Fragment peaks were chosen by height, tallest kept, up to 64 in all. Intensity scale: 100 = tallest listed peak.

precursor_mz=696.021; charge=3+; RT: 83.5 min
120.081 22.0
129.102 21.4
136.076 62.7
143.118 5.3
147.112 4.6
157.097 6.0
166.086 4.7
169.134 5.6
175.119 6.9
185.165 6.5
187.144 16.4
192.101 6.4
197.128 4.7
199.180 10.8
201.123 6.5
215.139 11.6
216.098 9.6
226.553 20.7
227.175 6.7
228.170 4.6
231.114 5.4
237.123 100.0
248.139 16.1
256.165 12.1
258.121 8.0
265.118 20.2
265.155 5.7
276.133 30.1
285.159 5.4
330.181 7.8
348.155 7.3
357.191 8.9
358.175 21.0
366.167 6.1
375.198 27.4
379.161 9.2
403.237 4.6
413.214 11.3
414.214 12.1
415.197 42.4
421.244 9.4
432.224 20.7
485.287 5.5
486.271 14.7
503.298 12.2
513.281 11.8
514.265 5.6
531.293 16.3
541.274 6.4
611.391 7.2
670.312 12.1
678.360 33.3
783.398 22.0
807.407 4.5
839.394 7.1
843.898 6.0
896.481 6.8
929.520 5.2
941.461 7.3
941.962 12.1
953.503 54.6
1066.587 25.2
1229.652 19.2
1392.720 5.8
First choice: TYTLTNYYIGILEQHEK [99%]
Chemical formula: C96H144N22O30
Monoisotopic mass: 2085.0419 Da
Bonds covered: 12 of 16
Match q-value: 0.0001
Species: Fervidobacterium pennivorans
Order taken from the database: T1-Y2, L4-N6, H15-E16
Ion assignments:
* 129.102 = y1-H2O
* 136.076 = immonium Y
* 147.112 = y1
* 237.123 = a2
* 265.118 = b2
* 348.155 = b3-H2O
* 366.167 = b3
* 379.161 = TNY internal
* 413.214 = y3
* 541.274 = y4
* 670.312 = y5
* 783.398 = y6
* 839.394 = b7-H2O
* 896.481 = y7
* 953.503 = y8
* 1066.587 = y9
* 1229.652 = y10
* 1392.720 = y11

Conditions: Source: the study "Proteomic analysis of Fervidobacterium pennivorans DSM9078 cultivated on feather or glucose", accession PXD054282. Derived from Fervidobacterium pennivorans DSM 9078. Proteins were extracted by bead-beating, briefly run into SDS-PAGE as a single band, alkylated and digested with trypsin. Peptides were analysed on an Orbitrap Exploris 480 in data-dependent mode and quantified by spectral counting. Sample conditions: strain: DSM 9078; genome: CP003260. Digestion enzyme: trypsin. What were the spectra measured on? Orbitrap Exploris 480.